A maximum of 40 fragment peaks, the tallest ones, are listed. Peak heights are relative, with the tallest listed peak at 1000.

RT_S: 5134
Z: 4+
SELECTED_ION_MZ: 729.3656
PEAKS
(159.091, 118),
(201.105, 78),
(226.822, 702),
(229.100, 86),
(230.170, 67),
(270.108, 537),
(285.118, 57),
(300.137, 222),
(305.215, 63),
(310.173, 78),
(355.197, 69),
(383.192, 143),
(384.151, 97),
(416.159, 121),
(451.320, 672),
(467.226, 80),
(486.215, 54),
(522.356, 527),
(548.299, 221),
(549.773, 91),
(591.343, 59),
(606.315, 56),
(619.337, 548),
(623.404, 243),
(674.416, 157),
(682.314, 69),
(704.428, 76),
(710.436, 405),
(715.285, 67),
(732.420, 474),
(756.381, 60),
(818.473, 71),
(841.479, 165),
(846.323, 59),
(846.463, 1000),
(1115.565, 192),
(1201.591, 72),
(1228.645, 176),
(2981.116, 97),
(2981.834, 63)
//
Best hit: [+304.2071]-ENALNPGDLPMAWGN[+0.9840]GMMSTAK[+304.2071]
Match probability: 95%
Chemical formula: C113[13C]14H202N28[15N]4O39S3
Monoisotopic mass: 2913.4320 Da
Error: +0.4 ppm
Matched intensity: 78%
Cleavages seen: 12 of 21
Organism: Bdellovibrio bacteriovorus
Annotation: imm. W = 159.091; int PM-CO = 201.105; int PM = 229.100; int PGD = 270.108; int PMA = 300.137; tag ion = 305.215; int PGDL = 383.192; int NPGD = 384.151; int WGN[+0.9840]G = 416.159; y1+ = 451.320; int PMAW = 486.215; y2+ = 522.356; b2+ = 548.299; a3+ = 591.343; b3+ = 619.337; y3+ = 623.404; a4+ = 704.428; y4+ = 710.436; b4+ = 732.420; a5+ = 818.473; y5+ = 841.479; b5+ = 846.463; b8+ = 1115.565; y9+ = 1201.591; b9+ = 1228.645

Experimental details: Cleavage enzyme: trypsin. These spectra were measured on Orbitrap Fusion Lumos.